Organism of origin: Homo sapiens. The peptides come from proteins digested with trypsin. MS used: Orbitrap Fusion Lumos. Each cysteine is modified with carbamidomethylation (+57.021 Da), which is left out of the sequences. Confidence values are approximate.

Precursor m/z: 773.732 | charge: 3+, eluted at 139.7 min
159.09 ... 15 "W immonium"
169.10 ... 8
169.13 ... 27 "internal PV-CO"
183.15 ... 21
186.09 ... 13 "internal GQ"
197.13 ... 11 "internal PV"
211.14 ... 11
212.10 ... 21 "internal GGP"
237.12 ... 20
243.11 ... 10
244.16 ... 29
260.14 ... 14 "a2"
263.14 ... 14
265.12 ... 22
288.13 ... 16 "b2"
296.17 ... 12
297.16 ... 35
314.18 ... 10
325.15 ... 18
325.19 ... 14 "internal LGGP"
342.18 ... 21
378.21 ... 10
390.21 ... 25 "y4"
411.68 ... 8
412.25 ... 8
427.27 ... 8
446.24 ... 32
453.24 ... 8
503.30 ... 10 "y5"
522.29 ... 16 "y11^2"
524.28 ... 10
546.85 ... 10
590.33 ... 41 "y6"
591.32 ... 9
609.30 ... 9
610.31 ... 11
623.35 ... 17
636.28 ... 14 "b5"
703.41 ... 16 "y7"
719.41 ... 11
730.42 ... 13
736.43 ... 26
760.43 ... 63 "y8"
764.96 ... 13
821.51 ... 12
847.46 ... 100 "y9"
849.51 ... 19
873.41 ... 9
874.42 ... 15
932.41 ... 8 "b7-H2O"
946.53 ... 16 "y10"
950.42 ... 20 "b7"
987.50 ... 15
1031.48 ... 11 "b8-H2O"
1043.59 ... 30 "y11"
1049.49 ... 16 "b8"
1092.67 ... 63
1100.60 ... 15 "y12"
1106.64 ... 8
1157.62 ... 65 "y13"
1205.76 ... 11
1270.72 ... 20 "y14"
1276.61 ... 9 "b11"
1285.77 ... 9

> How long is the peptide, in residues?
It contains 22 residues.

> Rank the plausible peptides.
1) TWGQYWQVLGGPVSGLSIGTGR, 99%

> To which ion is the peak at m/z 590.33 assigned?
m/z 590.33 corresponds to y6, i.e. the last 6 residues (SIGTGR), charge 1+.

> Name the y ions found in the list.
y4, y5, y6, y7, y8, y9, y10, y11, y12, y13 and y14.

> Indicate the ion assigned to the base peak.
Identity of m/z 847.46: y9 - the last 9 residues (SGLSIGTGR), charge 1+.